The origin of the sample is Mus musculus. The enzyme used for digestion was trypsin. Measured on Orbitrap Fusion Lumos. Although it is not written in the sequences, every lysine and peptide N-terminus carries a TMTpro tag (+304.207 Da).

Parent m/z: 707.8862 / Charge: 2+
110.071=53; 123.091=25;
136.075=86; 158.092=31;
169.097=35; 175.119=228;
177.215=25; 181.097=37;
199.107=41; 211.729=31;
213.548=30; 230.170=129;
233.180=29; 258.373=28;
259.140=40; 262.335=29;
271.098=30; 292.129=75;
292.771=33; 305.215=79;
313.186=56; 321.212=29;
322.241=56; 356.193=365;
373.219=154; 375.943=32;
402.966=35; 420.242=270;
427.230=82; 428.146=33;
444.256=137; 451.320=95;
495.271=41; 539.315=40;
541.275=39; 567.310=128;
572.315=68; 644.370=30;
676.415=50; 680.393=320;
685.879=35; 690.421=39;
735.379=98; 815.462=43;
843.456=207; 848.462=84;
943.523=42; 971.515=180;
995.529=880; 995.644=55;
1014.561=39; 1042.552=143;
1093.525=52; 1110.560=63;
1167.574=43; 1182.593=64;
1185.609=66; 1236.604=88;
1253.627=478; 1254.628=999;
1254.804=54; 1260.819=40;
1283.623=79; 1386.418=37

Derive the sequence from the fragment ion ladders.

The precursor is at m/z 707.8862, its charge is 2+, and its neutral mass is 1413.758 Da.

In the y series, reading runs from the C-terminus and begins at water plus a proton (19.018):
y1 175.119: +156.101 = R
y3 373.219: +198.100 = tentatively P + T, order unknown
y4 444.256: +71.037 = A
y5 572.315: +128.059 = Q
y6 735.379: +163.064 = Y
y7 848.462: +113.083 = L/I
y8 995.529: +147.067 = F
MH+ exceeds the last y ion by 419.24, corresponding to D with the terminal +304.21

Reading the b ions from the N-terminus, with a proton (1.007) as the start:
b1 420.242: +419.235 = D with the terminal +304.21
b2 567.310: +147.068 = F
b3 680.393: +113.083 = L/I
b4 843.456: +163.063 = Y
b5 971.515: +128.059 = Q
b6 1042.552: +71.037 = A
Spacing between the final b ion and MH+ minus water: 354.20 = a stretch that the mass alone does not identify

That gives DFLYQA[198.100 Da]R; these steps do not settle the rest. Each L may be isoleucine.

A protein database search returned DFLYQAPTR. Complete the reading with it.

198.100 Da is PT, whose residues add up to 198.100.
Peptide mass: 1413.758 Da (calculated).

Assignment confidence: firm, 99%
Annotated peaks:
y(1) +R	175.119
y(3) +PT	373.219
y(4) +A	444.256
y(5) +Q	572.315
y(6) +Y	735.379
y(7) +L	848.462
y(8) +F	995.529
b(1) +D	420.242
b(2) +F	567.310
b(3) +L	680.393
b(4) +Y	843.456
b(5) +Q	971.515
b(6) +A	1042.552
y(1)-NH3	158.092
y(2)-NH3	259.140
y(3)-NH3	356.193
y(4)-NH3	427.230
a(2)	539.315
a(4)	815.462
a(5)	943.523
a(6)	1014.561
int(AP)	169.097
int(PT-H2O)	181.097
int(PT)	199.107
int(YQ)	292.129
Y immonium	136.075
cleaved tag	305.215